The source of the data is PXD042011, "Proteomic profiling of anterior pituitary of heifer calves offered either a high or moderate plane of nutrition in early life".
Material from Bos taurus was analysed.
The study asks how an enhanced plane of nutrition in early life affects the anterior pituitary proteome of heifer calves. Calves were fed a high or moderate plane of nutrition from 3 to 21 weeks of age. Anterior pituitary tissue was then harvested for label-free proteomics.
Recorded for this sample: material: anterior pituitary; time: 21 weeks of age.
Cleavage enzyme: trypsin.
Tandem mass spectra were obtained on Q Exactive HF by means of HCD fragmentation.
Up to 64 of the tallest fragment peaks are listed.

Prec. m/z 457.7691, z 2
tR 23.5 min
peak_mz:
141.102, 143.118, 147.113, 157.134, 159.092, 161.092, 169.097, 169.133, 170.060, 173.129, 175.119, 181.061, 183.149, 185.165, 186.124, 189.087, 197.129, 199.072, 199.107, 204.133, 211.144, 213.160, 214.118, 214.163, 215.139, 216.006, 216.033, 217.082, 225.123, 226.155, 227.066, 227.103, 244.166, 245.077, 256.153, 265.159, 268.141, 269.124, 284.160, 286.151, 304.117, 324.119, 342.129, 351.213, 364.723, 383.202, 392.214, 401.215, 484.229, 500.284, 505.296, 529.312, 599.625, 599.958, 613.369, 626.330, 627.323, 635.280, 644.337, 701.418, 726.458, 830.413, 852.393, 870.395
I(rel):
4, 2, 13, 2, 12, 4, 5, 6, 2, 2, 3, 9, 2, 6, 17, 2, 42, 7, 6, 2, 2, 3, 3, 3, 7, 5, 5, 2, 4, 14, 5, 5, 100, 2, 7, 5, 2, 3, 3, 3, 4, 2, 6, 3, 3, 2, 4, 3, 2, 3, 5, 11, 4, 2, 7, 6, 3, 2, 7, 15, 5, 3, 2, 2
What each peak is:
147.113 → y1
244.166 → y2
500.284 → y4
613.369 → y5
726.458 → y6
189.087 → b2
226.155 → y2-H2O
284.160 → b3-H2O
161.092 → a2
Rank 1: TSLLQQPK - near certain
Modifications: none
Chemical formula: C40H71N11O13
Error: +0.4 ppm
Explained intensity: 35%
Cleavages seen: 5 of 7
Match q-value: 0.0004
Protein match: Peptidyl-glycine alpha-amidating monooxygenase (PAM, P10731)
Protein positions: 371-378
Species: Bos taurus
Order taken from the database: T1-S2